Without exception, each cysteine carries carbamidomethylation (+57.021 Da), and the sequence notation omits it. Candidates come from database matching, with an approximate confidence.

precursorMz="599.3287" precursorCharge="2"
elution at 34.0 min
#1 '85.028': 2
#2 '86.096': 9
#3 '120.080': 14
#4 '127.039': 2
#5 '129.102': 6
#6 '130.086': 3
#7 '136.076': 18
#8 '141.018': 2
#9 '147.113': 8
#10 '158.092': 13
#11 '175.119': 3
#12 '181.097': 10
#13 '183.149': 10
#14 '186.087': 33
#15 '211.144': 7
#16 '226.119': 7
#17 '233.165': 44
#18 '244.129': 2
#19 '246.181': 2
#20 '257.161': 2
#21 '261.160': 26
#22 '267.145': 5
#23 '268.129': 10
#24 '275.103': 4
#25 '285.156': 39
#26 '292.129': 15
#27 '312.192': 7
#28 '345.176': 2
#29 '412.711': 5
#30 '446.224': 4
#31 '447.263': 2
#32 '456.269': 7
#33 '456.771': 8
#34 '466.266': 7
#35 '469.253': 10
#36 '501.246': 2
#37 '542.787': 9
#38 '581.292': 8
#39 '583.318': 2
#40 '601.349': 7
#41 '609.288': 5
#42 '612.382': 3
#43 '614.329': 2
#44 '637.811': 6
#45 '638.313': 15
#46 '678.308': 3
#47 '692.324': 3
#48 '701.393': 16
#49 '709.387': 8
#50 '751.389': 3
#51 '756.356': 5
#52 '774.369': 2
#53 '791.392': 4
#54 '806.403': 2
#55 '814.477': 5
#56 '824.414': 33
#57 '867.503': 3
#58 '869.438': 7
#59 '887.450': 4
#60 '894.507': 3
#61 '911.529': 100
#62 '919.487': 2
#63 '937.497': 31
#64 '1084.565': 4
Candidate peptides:
1) LFLN(deam)KDGYVK (99%)
Calculated mass: 1196.6441 Da | Precursor mass error: -1.1 ppm | Share of listed intensity explained: 39% | Order not fixed by the main ion series: G7-Y8
Fragment matches: immonium L/I (86.096) | immonium F (120.080) | y_1-H2O (129.102) | y_1-NH3 (130.086) | immonium Y (136.076) | y_1 (147.113) | a_2 (233.165) | y_2 (246.181) | b_2 (261.160) | y_7^2+ (412.711) | y_4 (466.266) | y_8^2+ (469.253) | y_9^2+ (542.787) | y_5 (581.292) | y_6 (709.387) | y_7-H2O (806.403) | y_7 (824.414) | y_8-H2O (919.487) | y_8 (937.497) | y_9 (1084.565)

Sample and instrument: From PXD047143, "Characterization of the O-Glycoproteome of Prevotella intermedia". Source organism: Prevotella intermedia ATCC 25611 = DSM 20706. Protease: trypsin. Acquisition instrument: Orbitrap Fusion Lumos.